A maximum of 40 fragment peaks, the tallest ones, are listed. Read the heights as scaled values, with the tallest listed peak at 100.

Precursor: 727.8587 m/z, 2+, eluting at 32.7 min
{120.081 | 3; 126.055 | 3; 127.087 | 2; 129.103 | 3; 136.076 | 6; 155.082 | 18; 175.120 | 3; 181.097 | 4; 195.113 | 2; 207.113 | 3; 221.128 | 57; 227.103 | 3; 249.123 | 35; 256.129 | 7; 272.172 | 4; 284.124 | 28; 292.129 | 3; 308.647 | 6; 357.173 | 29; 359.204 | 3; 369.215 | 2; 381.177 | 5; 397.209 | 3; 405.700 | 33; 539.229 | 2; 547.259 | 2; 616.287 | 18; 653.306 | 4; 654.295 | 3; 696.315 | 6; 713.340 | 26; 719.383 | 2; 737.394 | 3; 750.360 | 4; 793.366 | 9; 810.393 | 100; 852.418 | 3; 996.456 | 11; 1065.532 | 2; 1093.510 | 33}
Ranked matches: {"TFLPGEPPPC[Carbamidomethyl]SPR": "99%"}
Elemental formula: C65H99N17O19S
Cleavages seen: 9 of 12
Observed mass: 1453.703 Da
Peak assignments:
{120.081 | 3 <imm F>; 126.055 | 3 <?>; 127.087 | 2 <internal-PG-CO>; 129.103 | 3 <?>; 136.076 | 6 <?>; 155.082 | 18 <internal-PG>; 175.120 | 3 <y1>; 181.097 | 4 <?>; 195.113 | 2 <internal-PP>; 207.113 | 3 <?>; 221.128 | 57 <a2>; 227.103 | 3 <internal-EP>; 249.123 | 35 <b2>; 256.129 | 7 <?>; 272.172 | 4 <y2>; 284.124 | 28 <internal-PGE>; 292.129 | 3 <?>; 308.647 | 6 <?>; 357.173 | 29 <y6(2+)>; 359.204 | 3 <y3>; 369.215 | 2 <?>; 381.177 | 5 <internal-PGEP>; 397.209 | 3 <internal-LPGE>; 405.700 | 33 <y7(2+)>; 539.229 | 2 <internal-PPPC[Carbamidomethyl]S>; 547.259 | 2 <y10(2+)>; 616.287 | 18 <y5>; 653.306 | 4 <?>; 654.295 | 3 <?>; 696.315 | 6 <y6-NH3>; 713.340 | 26 <y6>; 719.383 | 2 <?>; 737.394 | 3 <?>; 750.360 | 4 <?>; 793.366 | 9 <y7-NH3>; 810.393 | 100 <y7>; 852.418 | 3 <?>; 996.456 | 11 <y9>; 1065.532 | 2 <?>; 1093.510 | 33 <y10>}

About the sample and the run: MS2 fragmentation method: HCD. These are synthetic peptides, not a digest.